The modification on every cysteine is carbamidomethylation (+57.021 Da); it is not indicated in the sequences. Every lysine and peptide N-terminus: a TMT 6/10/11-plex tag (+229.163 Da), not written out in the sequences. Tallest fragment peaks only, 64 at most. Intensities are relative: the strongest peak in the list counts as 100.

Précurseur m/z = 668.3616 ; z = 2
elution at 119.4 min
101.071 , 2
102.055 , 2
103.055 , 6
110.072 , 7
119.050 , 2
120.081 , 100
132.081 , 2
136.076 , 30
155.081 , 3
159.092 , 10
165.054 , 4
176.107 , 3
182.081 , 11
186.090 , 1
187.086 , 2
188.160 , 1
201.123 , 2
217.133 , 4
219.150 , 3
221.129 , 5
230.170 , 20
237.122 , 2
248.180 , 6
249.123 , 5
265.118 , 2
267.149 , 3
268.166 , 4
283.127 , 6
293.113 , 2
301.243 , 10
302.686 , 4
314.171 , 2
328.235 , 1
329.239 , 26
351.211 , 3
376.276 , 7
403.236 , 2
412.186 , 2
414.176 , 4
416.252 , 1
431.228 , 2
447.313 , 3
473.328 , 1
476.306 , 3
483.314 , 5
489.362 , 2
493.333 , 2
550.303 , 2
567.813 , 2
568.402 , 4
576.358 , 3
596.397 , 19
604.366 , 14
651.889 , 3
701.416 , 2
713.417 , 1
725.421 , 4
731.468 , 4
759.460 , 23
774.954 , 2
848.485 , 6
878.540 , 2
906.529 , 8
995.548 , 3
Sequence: VPGLYFFTY
Probability correct: 99%
Mods: only the fixed ones
Molecular formula: C66[13C]4H95N10[15N]O15
Calculated mass: 1334.7114 Da
Precursor mass error: -2.0 ppm
Protein's organism: Bos taurus
Neutral mass: 1334.709 Da
Cleavage: one end was not made by the enzyme
Residues whose order the peaks leave open: P2-G3
Assigned peaks:
101.071 , 2 ?
102.055 , 2 ?
103.055 , 6 ?
110.072 , 7 ?
119.050 , 2 ?
120.081 , 100 imm. F
132.081 , 2 ?
136.076 , 30 imm. Y
155.081 , 3 int. PG
159.092 , 10 ?
165.054 , 4 ?
176.107 , 3 ?
182.081 , 11 y1
186.090 , 1 ?
187.086 , 2 ?
188.160 , 1 ?
201.123 , 2 ?
217.133 , 4 ?
219.150 , 3 ?
221.129 , 5 int. FT-CO
230.170 , 20 whole tag
237.122 , 2 ?
248.180 , 6 ?
249.123 , 5 int. FT
265.118 , 2 y2-H2O
267.149 , 3 ?
268.166 , 4 int. PGL
283.127 , 6 y2
293.113 , 2 ?
301.243 , 10 a1
302.686 , 4 ?
314.171 , 2 ?
328.235 , 1 ?
329.239 , 26 b1
351.211 , 3 ?
376.276 , 7 ?
403.236 , 2 ?
412.186 , 2 y3-H2O
414.176 , 4 ?
416.252 , 1 ?
431.228 , 2 int. PGLY
447.313 , 3 ?
473.328 , 1 ?
476.306 , 3 ?
483.314 , 5 b3
489.362 , 2 ?
493.333 , 2 ?
550.303 , 2 ?
567.813 , 2 ?
568.402 , 4 a4
576.358 , 3 ?
596.397 , 19 b4
604.366 , 14 ?
651.889 , 3 ?
701.416 , 2 ?
713.417 , 1 ?
725.421 , 4 ?
731.468 , 4 a5
759.460 , 23 b5
774.954 , 2 ?
848.485 , 6 ?
878.540 , 2 ?
906.529 , 8 b6
995.548 , 3 ?

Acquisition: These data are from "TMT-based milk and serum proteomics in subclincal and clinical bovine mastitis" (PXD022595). Organism of origin: Bos taurus. Sample details: material: serum. Digestion: trypsin. Instrument of acquisition: Q Exactive.